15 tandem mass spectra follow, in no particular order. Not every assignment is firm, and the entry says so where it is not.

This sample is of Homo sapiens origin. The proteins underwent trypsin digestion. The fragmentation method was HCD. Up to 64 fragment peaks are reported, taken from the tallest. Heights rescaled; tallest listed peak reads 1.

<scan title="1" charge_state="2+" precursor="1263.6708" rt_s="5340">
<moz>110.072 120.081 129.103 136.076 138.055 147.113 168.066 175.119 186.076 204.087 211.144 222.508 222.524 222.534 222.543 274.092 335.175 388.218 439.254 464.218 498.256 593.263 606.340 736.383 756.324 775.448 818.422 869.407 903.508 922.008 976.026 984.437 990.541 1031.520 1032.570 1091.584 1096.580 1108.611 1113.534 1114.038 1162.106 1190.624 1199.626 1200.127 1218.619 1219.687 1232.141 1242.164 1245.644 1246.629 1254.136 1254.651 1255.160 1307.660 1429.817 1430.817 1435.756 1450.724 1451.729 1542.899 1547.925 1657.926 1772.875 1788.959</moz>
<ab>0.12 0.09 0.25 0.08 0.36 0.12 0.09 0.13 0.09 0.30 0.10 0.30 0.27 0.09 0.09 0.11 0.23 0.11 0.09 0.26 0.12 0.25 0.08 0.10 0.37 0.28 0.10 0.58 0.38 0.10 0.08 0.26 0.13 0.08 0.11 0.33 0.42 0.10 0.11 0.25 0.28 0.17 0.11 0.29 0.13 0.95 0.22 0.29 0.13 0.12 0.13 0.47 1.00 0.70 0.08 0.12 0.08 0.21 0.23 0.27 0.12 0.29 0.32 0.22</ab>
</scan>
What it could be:
1. RIQTYLQSTKPIIDLYEEMGK [very high]
Molecular formula: C113H184N28O35S
Explained intensity: 59%
Measured neutral mass: 2525.327 Da
Ion assignments: y1 = 147.11, y3 = 335.18, y4 = 464.22, y5 = 593.26, y6 = 756.32, y7 = 869.41, y8 = 984.44, y11 = 1307.66, y12 = 1435.76, b6 = 775.45, b7 = 903.51, b8 = 990.54, b9 = 1091.58, b10 = 1219.69, b12 = 1429.82, b13 = 1542.90, b14 = 1657.93, b18++ = 1096.58, b19++ = 1162.11, b20++ = 1190.62, y1-H2O = 129.10, precursor-H2O++ = 1254.65, precursor-NH3++ = 1255.16, internal-PI = 211.14, internal-PIID = 439.25, imm. Y = 136.08, b12 isotope = 1430.82

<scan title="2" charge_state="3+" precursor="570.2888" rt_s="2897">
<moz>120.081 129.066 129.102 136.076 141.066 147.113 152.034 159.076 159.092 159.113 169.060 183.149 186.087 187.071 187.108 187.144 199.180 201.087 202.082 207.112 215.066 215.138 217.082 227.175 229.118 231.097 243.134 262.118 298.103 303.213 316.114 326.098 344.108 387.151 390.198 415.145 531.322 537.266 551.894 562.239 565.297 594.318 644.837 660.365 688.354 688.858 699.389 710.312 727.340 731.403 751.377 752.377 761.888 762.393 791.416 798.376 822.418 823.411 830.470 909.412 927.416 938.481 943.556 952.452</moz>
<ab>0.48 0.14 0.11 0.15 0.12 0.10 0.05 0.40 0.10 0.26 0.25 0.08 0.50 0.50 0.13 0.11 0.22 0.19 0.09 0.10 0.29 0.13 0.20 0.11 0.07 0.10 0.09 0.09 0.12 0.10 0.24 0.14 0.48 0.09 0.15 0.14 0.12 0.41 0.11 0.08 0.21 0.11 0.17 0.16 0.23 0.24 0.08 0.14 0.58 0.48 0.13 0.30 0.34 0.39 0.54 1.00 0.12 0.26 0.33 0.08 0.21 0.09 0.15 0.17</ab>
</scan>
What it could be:
1. GQFSTDELVAEVEKR at M+1 [high]
Molecular formula: C73H118N20O27
Explained intensity: 29%
Measured neutral mass: 1707.845 Da (M+1 peak)
Ion assignments: y2 = 303.21, y4 = 531.32, y5 = 660.37, y6 = 731.40, y7 = 830.47, y8 = 943.56, y10++ = 594.32, y11++ = 644.84, y12++ = 688.35, y13++ = 761.89, b2 = 186.09, b2-NH3 = 169.06, imm. F = 120.08, y12++ isotope = 688.86, y13++ isotope = 762.39

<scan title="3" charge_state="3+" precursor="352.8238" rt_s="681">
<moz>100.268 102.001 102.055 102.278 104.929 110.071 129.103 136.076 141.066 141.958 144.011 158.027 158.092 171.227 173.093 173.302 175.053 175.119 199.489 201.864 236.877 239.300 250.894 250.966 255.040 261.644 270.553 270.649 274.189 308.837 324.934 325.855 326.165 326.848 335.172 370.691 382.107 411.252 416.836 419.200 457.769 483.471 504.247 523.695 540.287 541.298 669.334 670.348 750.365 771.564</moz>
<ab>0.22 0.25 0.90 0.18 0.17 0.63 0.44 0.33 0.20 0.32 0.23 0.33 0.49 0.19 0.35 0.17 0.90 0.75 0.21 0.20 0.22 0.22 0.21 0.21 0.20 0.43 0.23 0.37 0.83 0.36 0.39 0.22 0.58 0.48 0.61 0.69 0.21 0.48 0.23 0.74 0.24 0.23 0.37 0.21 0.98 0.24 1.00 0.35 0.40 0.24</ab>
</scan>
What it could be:
1. [+42.0106]-C[+57.0215]NAEEHVR [very high]
Molecular formula: C41H65N15O16S
Explained intensity: 53%
Measured neutral mass: 1055.450 Da
Ion assignments: y1 = 175.12, y2 = 274.19, y3 = 411.25, y4 = 540.29, y4++ = 270.65, y5 = 669.33, y5++ = 335.17, y6++ = 370.69, y1-NH3 = 158.09, y4-H2O++ = 261.64, y5-H2O++ = 326.17, y7-NH3++ = 419.20, a1 = 175.05, imm. E = 102.06, imm. H = 110.07

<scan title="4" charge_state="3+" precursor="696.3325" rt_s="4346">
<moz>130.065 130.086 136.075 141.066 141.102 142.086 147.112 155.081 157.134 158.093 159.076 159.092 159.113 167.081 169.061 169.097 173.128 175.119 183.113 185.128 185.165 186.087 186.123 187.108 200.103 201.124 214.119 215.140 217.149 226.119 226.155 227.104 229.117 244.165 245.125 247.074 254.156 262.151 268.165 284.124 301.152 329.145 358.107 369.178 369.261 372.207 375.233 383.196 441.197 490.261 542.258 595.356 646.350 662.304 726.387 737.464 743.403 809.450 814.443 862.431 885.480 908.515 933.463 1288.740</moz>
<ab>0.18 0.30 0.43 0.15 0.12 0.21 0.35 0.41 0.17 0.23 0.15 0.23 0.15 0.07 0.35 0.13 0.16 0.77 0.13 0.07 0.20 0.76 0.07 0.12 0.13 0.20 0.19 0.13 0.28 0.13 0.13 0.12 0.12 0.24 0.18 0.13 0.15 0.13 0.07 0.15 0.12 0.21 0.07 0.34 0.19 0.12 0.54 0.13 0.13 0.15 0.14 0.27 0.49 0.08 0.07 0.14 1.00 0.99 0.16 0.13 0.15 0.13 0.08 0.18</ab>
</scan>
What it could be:
1. GQVGGDVNVEMDAAPGVDLSR at M+1 [high]
2. GQVGGDVN[+0.9840]VEMDAAPGVDLSR [very low]
Either deamidation, or the instrument picked a heavier isotope.
Molecular formula: C85H140N26O33S
Explained intensity: 41%
Measured neutral mass: 2085.976 Da (M+1 peak)
Ion assignments (first sequence): y1 = 175.12, y2 = 262.15, y3 = 375.23, y4 = 490.26, y6 = 646.35, y7 = 743.40, y7++ = 372.21, y8 = 814.44, y9 = 885.48, b2 = 186.09, y2-NH3 = 245.13, y7-NH3 = 726.39, b2-NH3 = 169.06, a2 = 158.09, internal-VGG = 214.12, internal-APG = 226.12, internal-DVN = 329.15, internal-PGVD = 369.18

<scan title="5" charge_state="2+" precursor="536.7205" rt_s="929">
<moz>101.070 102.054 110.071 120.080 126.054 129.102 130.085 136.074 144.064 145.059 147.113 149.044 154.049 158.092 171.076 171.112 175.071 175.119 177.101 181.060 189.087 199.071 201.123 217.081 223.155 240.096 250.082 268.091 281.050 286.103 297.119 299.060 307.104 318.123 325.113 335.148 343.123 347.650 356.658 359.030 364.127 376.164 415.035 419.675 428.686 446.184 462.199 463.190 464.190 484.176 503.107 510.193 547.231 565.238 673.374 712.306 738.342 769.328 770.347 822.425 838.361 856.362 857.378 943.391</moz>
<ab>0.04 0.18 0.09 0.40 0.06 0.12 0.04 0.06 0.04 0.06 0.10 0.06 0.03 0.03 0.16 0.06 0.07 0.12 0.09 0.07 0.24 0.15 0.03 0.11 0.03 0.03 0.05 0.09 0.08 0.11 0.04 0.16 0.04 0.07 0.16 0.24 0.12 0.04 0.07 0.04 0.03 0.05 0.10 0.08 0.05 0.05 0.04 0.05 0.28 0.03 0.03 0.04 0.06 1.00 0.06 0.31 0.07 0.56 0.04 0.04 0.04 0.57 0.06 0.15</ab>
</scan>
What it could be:
1. Q[+0.9840]SSGFTEC[+57.0215]R [very high]
Molecular formula: C42H65N13O18S
Explained intensity: 69%
Measured neutral mass: 1071.426 Da
Ion assignments: y1 = 175.12, y2 = 335.15, y3 = 464.19, y4 = 565.24, y5 = 712.31, y5++ = 356.66, y6 = 769.33, y7 = 856.36, y7++ = 428.69, y8 = 943.39, b2 = 217.08, y1-NH3 = 158.09, y2-NH3 = 318.12, y3-H2O = 446.18, y4-H2O = 547.23, y5-H2O++ = 347.65, y6-H2O++ = 376.16, y7-H2O++ = 419.68, y8-H2O++ = 463.19, b2-H2O = 199.07, b3-H2O = 286.10, b4-H2O = 343.12, a1 = 102.05, a2 = 189.09, internal-SG = 145.06, internal-SS = 175.07, imm. F = 120.08

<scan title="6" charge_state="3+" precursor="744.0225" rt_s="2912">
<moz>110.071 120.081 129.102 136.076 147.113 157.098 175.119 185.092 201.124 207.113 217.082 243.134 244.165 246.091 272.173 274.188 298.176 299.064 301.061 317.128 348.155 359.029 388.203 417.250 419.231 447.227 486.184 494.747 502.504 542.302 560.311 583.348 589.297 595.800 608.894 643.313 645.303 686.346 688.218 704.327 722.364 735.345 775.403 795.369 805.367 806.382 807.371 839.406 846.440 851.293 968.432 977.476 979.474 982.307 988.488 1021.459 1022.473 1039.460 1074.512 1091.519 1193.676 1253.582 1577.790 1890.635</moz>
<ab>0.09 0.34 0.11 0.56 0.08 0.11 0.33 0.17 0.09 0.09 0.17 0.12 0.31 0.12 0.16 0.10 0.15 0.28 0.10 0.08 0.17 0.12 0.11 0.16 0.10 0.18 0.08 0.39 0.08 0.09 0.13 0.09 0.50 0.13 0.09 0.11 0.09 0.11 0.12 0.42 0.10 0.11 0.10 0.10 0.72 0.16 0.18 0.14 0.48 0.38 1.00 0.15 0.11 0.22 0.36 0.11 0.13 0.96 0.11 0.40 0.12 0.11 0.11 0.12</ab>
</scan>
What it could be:
1. PSYVLSGAAMNVAYTDGDLER at M+1 [high]
Molecular formula: C96H149N25O34S
Explained intensity: 57%
Measured neutral mass: 2229.046 Da (M+1 peak)
Ion assignments: y1 = 175.12, y3 = 417.25, y5 = 589.30, y6 = 704.33, y7 = 805.37, y8 = 968.43, y9 = 1039.46, b2 = 185.09, b3 = 348.16, b4 = 447.23, b5 = 560.31, b8 = 775.40, b9 = 846.44, b10 = 977.48, b11 = 1091.52, y9-H2O = 1021.46, b5-H2O = 542.30, b7-H2O = 686.35, b11-NH3 = 1074.51, a2 = 157.10, a4 = 419.23, internal-LS = 201.12, internal-TD = 217.08, internal-LE = 243.13, internal-MN = 246.09, internal-AMN = 317.13, imm. Y = 136.08

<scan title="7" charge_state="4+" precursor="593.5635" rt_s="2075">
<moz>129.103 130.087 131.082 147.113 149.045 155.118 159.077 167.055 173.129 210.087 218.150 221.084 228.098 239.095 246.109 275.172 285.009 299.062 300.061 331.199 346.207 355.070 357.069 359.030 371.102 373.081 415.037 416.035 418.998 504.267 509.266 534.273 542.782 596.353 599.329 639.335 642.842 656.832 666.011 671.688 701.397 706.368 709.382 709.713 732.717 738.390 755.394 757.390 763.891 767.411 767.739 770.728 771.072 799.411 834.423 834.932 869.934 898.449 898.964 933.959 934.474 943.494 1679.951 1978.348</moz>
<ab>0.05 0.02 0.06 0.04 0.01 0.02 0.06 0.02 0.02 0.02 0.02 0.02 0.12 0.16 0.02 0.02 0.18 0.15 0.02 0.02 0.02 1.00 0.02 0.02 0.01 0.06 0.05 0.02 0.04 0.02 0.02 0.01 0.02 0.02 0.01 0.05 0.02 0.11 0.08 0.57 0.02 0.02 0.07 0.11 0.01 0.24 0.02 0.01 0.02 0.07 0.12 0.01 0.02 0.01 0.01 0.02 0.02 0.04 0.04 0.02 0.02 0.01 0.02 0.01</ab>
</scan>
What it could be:
1. ASSLPGSLQRSRSDIDVNAAAGAK [high]
Molecular formula: C97H167N33O36
Explained intensity: 42%
Measured neutral mass: 2370.225 Da
Ion assignments: y1 = 147.11, y2 = 218.15, y3 = 275.17, y4 = 346.21, y8 = 701.40, y19+++ = 639.34, y20+++ = 671.69, y21+++ = 709.38, y22+++ = 738.39, y23+++ = 767.41, b2 = 159.08, b3 = 246.11, b11++ = 542.78, y1-H2O = 129.10, y1-NH3 = 130.09, y15-NH3++ = 757.39, b3-H2O = 228.10, b11-NH3++ = 534.27, b18-NH3++ = 933.96, a2 = 131.08, y21+++ isotope = 709.71, y23+++ isotope = 767.74

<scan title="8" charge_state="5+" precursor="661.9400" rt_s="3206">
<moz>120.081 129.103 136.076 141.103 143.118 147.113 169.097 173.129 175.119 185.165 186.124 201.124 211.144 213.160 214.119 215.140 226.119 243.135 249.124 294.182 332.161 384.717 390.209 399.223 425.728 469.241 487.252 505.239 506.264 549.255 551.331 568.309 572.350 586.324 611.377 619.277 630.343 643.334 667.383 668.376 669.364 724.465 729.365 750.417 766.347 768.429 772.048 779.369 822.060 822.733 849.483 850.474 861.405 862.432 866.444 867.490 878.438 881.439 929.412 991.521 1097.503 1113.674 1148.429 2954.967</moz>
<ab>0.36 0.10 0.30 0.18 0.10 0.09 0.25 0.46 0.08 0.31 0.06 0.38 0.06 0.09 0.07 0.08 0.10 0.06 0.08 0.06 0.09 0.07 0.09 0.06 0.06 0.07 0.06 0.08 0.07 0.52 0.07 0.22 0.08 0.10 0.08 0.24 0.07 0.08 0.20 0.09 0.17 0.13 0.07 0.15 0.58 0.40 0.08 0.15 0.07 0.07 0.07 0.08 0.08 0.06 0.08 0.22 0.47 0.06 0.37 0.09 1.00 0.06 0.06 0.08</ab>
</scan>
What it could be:
1. [+42.0106]-MKETAEAYLGQPVKHAVITVPAYFNDSQR [high]
Molecular formula: C148H229N39O45S
Explained intensity: 36%
Measured neutral mass: 3304.664 Da
Ion assignments: y1 = 175.12, y3 = 390.21, y4 = 505.24, y5 = 619.28, y6 = 766.35, y7 = 929.41, y9 = 1097.50, y9++ = 549.26, internal-PAY = 332.16, imm. F = 120.08, imm. Y = 136.08

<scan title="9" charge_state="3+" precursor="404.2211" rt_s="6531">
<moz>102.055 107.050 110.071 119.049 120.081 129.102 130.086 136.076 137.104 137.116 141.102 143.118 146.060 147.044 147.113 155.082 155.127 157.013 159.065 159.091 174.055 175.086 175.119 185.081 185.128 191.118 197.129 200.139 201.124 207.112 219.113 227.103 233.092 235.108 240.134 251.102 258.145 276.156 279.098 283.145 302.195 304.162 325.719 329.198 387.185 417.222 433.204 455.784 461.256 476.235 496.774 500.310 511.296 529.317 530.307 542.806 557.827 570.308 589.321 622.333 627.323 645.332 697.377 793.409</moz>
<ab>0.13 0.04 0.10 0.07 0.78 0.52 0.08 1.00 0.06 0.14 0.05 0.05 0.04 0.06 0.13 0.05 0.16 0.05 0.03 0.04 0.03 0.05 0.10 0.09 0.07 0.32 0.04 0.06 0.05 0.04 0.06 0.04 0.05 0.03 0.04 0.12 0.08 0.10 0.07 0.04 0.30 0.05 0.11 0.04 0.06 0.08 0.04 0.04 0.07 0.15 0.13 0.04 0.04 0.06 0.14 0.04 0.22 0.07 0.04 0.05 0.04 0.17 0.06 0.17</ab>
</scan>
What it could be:
1. AFAKGFLAEEK [very high]
Molecular formula: C57H87N13O16
Explained intensity: 41%
Measured neutral mass: 1209.641 Da
Ion assignments: y1 = 147.11, y2 = 276.16, y4 = 476.24, y5 = 589.32, y7 = 793.41, y8++ = 461.26, y9++ = 496.77, y10++ = 570.31, b2 = 219.11, b6 = 622.33, y1-H2O = 129.10, y1-NH3 = 130.09, y2-H2O = 258.15, y3-H2O = 387.19, a2 = 191.12, imm. E = 102.06, imm. F = 120.08

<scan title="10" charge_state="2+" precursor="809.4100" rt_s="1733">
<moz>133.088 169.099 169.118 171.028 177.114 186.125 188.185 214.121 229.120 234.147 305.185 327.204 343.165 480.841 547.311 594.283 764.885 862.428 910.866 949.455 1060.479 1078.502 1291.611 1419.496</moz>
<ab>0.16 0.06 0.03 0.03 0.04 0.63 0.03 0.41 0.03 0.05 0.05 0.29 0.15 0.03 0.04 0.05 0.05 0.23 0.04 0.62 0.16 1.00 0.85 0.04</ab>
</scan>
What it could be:
1. [+42.0106]-KRNVESGEEELASK [very high]
Molecular formula: C66H112N20O27
Explained intensity: 83%
Measured neutral mass: 1616.805 Da
Ion assignments: y2 = 234.15, y3 = 305.19, y5 = 547.31, y8 = 862.43, y9 = 949.46, y10 = 1078.50, y12 = 1291.61, y10-H2O = 1060.48, internal-NV-CO = 186.13, internal-NV = 214.12, internal-VE = 229.12, internal-NVE = 343.17

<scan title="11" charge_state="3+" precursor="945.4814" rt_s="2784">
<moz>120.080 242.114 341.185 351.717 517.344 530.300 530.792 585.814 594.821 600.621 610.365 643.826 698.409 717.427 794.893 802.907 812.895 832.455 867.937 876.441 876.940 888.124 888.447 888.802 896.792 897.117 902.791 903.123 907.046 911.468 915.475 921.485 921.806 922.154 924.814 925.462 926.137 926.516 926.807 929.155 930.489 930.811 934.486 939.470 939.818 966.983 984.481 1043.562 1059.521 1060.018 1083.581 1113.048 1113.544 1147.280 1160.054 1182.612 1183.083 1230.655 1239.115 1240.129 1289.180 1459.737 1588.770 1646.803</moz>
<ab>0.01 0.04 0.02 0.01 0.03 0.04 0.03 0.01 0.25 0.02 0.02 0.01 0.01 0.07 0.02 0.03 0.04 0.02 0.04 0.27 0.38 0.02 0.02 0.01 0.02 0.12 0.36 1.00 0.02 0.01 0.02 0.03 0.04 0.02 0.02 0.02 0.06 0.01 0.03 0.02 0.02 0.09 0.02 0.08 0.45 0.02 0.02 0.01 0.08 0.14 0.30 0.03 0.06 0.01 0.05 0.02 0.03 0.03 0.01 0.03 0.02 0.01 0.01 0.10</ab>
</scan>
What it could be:
1. [+42.0106]-AQVLRGTVTDFPGFDERADAETLRK [high]
Molecular formula: C123H196N36O41
Explained intensity: 48%
Measured neutral mass: 2833.422 Da
Ion assignments: y4 = 517.34, y6 = 717.43, y7 = 832.46, y9++ = 530.30, y10++ = 594.82, y14++ = 802.91, y15++ = 876.44, y17++ = 984.48, y20++ = 1113.05, b2 = 242.11, b3 = 341.19, b5 = 610.37, b10 = 1083.58, b11 = 1230.66, b19++ = 1059.52, y10-H2O++ = 585.81, y11-NH3++ = 643.83, precursor-NH3+++ = 939.82, imm. F = 120.08, y15++ isotope = 876.94, b19++ isotope = 1060.02, y20++ isotope = 1113.54

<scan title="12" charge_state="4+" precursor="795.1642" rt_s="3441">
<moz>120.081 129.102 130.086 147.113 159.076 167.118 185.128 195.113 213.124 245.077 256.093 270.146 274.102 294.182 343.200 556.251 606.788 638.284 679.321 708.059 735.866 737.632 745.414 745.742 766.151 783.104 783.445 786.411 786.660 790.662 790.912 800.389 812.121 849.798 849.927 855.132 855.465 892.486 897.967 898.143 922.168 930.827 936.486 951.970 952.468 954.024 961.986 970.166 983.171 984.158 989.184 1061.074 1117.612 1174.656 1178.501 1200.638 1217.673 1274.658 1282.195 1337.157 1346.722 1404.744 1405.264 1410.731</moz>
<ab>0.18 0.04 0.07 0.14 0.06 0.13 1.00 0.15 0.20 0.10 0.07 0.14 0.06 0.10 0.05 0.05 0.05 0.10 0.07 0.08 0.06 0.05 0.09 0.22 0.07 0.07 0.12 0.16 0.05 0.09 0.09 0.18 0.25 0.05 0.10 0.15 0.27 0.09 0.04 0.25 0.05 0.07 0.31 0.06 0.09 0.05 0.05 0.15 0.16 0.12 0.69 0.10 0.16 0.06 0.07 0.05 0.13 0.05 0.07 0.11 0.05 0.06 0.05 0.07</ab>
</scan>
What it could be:
1. [+42.0106]-GLGTDEESILTLLTSRSNAQRQEISAAFK [high]
Molecular formula: C135H225N39O49
Explained intensity: 70%
Measured neutral mass: 3176.628 Da
Ion assignments: y1 = 147.11, y2 = 294.18, y17++ = 954.02, y19++ = 1061.07, y20++ = 1117.61, y20+++ = 745.41, y21+++ = 783.10, y22++ = 1217.67, y22+++ = 812.12, y23++ = 1282.20, y23+++ = 855.13, y24++ = 1346.72, y24+++ = 898.14, y25+++ = 936.49, y26+++ = 970.17, y27+++ = 989.18, b2 = 213.12, b3 = 270.15, y1-H2O = 129.10, y1-NH3 = 130.09, b2-H2O = 195.11, a2 = 185.13, precursor-H2O++++ = 790.66, precursor-NH3++++ = 790.91, internal-GT = 159.08, internal-DE = 245.08, internal-GTD-H2O = 256.09, internal-GTD = 274.10, internal-ISAA = 343.20, imm. F = 120.08, y20+++ isotope = 745.74, y21+++ isotope = 783.45, y23+++ isotope = 855.47

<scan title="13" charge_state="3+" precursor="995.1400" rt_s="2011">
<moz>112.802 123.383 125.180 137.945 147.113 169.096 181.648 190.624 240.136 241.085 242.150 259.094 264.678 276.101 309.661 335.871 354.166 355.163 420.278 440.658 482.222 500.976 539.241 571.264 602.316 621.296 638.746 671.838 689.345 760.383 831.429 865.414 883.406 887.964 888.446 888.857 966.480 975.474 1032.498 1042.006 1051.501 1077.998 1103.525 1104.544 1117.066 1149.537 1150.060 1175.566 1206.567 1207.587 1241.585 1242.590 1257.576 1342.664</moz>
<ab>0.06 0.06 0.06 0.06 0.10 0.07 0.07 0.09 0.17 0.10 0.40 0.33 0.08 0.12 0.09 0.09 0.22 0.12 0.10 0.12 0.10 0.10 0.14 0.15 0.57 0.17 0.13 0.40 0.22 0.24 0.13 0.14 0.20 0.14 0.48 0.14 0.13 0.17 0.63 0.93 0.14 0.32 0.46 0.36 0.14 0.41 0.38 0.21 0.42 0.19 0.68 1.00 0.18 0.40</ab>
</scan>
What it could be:
1. EELQANGSAPAADKEEPAAAGSGAASPSAAEK at M+1 [high]
Molecular formula: C122H196N36O51
Explained intensity: 55%
Measured neutral mass: 2982.398 Da (M+1 peak)
Ion assignments: y1 = 147.11, y6 = 602.32, y7 = 689.35, y8 = 760.38, y9 = 831.43, y10 = 888.45, y11 = 975.47, y12 = 1032.50, y13 = 1103.53, y16 = 1342.66, y16++ = 671.84, y23++ = 1042.01, y26++ = 1149.54, y27++ = 1206.57, b2 = 259.09, b5 = 571.26, b2-H2O = 241.09, b3-H2O = 354.17, b4-H2O = 482.22, internal-AP = 169.10, internal-APA = 240.14, internal-LQ = 242.15, internal-PAAD = 355.16

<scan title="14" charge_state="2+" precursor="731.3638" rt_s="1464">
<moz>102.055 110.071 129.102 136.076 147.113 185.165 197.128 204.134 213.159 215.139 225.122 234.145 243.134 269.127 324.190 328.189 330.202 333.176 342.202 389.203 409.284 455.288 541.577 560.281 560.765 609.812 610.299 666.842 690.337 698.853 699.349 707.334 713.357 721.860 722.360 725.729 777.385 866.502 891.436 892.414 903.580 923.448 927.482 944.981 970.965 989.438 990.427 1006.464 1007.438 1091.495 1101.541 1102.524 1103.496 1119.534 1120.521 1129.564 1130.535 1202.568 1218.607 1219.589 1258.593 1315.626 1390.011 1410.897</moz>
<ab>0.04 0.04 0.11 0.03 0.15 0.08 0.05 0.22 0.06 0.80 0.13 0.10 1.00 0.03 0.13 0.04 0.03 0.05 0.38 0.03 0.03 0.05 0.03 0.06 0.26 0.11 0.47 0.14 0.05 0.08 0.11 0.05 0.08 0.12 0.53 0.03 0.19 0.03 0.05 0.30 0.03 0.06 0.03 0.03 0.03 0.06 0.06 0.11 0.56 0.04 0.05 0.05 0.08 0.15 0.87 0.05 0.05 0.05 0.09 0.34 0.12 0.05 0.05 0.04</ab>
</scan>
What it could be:
1. ELVLDN[+0.9840]SRSNEGK [very high]
Molecular formula: C59H100N18O25
Explained intensity: 77%
Measured neutral mass: 1460.713 Da
Ion assignments: y1 = 147.11, y2 = 204.13, y3 = 333.18, y7 = 777.39, y8 = 892.41, y9 = 1007.44, y10 = 1120.52, y10++ = 560.77, y11 = 1219.59, y11++ = 610.30, y12++ = 666.84, b2 = 243.13, b3 = 342.20, b4 = 455.29, b11 = 1258.59, y1-H2O = 129.10, y9-H2O = 989.44, y10-NH3 = 1103.50, y11-NH3 = 1202.57, b2-H2O = 225.12, b3-H2O = 324.19, a1 = 102.06, a2 = 215.14, precursor-H2O++ = 722.36, internal-LV-CO = 185.17, internal-LV = 213.16, internal-VLD = 328.19

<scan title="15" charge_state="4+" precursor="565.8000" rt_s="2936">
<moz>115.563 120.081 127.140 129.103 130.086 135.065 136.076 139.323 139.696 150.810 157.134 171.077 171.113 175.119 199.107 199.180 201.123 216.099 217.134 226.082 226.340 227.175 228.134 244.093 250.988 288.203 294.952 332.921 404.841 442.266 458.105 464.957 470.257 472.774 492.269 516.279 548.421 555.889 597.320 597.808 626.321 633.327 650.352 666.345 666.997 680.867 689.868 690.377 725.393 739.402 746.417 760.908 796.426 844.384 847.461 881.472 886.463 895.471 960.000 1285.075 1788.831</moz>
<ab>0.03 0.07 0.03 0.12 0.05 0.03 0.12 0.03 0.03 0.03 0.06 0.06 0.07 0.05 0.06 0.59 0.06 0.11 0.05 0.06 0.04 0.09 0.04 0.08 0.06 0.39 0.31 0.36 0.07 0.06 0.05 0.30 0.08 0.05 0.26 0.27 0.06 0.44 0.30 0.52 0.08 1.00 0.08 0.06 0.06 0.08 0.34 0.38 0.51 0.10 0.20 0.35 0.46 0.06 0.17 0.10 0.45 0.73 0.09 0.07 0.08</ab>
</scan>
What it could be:
1. IINEPTAAAIAYGLDKREGEK at M+1 [moderate]
2. IIN[+0.9840]EPTAAAIAYGLDKREGEK [very low]
Either deamidation, or the instrument picked a heavier isotope.
Measured neutral mass: 2259.171 Da (M+1 peak)
Ion assignments (first sequence): y6 = 746.42, y9++ = 516.28, y10++ = 597.81, y11++ = 633.33, y12++ = 689.87, y13++ = 725.39, y14++ = 760.91, y15++ = 796.43, y17++ = 895.47, y17+++ = 597.32, y18++ = 960.00, b2 = 227.18, b4 = 470.26, b7 = 739.40, b9 = 881.47, y1-H2O = 129.10, y1-NH3 = 130.09, y12-H2O++ = 680.87, y17-H2O++ = 886.46, b6-H2O = 650.35, a2 = 199.18, a4 = 442.27, internal-GL = 171.11, internal-PT = 199.11, internal-NE-CO = 216.10, internal-NE-H2O = 226.08, internal-IN = 228.13, internal-NE = 244.09, imm. Y = 136.08